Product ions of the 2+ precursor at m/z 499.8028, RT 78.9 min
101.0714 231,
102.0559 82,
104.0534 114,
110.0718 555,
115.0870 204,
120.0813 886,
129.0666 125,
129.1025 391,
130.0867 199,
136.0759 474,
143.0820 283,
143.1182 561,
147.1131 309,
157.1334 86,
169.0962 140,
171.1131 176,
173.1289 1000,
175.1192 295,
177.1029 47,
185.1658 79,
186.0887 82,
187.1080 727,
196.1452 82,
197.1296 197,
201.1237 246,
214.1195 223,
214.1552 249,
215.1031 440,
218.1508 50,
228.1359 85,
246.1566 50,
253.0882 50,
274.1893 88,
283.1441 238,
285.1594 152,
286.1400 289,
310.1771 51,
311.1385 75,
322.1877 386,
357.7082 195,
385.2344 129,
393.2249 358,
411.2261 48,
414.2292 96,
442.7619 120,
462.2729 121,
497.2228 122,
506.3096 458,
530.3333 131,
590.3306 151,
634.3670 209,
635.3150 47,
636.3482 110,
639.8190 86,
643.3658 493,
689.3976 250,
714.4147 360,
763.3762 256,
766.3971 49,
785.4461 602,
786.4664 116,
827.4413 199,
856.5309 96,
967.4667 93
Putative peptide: AAAAALAAAAVK (60%)
Neutral mass: 997.591 Da
Peak identities: 129.10 y1-H2O; 147.11 y1; 143.08 b2; 214.12 b3; 115.09 a2; 130.09 y1-NH3; 285.16 b4; 530.33 y6; 856.53 y10

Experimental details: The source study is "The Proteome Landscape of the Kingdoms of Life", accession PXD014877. Recorded for this sample: organism: Gallus gallus; fraction: high-pH fraction 7. The proteins were cleaved with trypsin. Instrument used: Q Exactive. Fragmentation used: HCD.